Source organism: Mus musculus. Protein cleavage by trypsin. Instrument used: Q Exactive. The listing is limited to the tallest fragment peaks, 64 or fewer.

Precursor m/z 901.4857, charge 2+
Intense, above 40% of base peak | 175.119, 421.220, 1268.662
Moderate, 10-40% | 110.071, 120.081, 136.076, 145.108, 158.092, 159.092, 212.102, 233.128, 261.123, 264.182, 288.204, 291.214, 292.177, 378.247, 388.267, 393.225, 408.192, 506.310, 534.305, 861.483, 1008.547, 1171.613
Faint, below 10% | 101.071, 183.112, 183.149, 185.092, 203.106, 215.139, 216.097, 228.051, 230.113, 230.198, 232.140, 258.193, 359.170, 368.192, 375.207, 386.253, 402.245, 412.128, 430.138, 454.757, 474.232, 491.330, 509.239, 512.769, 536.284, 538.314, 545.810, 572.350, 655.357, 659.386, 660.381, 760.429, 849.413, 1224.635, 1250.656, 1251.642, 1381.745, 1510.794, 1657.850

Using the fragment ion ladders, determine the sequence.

Charge 2+ and m/z 901.4857 put the neutral mass of the precursor at 1800.957 Da.

Starting from water plus a proton (19.018), the y series reads from the C-terminus:
y1 175.119: +156.101 = R
y3 402.245: +227.126 = a gap that fits A + R, or L/I + N, or Q + V (order open)
y5 572.350: +170.105 = a gap that fits A + V, or G + L/I (order open)
y6 659.386: +87.036 = S
y7 760.429: +101.043 = T
y8 861.483: +101.054 = T
y9 1008.547: +147.064 = F
y10 1171.613: +163.066 = Y
y11 1268.662: +97.049 = P
y12 1381.745: +113.083 = L/I
y13 1510.794: +129.049 = E
The gap from the last y ion to the whole peptide (MH+) is 291.17, which corresponds to F with the terminal +144.10

From the N-terminus, the b series, with one proton (1.007) as its origin:
b1 292.177: +291.170 = F with the terminal +144.10
b2 421.220: +129.043 = E
b3 534.305: +113.085 = L/I

That gives [+144.1021]-FELPYFTTS<170.105><227.126>R; these steps do not settle the rest. Each L may be isoleucine.

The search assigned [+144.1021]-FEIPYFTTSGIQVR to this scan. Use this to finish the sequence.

170.105 = GI (calculated 170.106)
227.126 = QV (calculated 227.127)
Its calculated mass is 1800.953 Da, and the precursor gives 1800.957.

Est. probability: 0.99
Labelled peaks: [(101.071, "imm. Q"), (120.081, "imm. F"), (136.076, "imm. Y"), (145.108, "whole tag"), (158.092, "y1-NH3+"), (175.119, "y1+"), (233.128, "internal-PY-CO"), (261.123, "internal-PY"), (264.182, "a1+"), (292.177, "b1+"), (393.225, "a2+"), (402.245, "y3+"), (408.192, "internal-PYF"), (421.220, "b2+"), (506.310, "a3+"), (509.239, "internal-PYFT"), (534.305, "b3+"), (572.350, "y5+"), (659.386, "y6+"), (760.429, "y7+"), (861.483, "y8+"), (1008.547, "y9+"), (1171.613, "y10+"), (1250.656, "y11-H2O+"), (1251.642, "y11-NH3+"), (1268.662, "y11+"), (1381.745, "y12+"), (1510.794, "y13+")]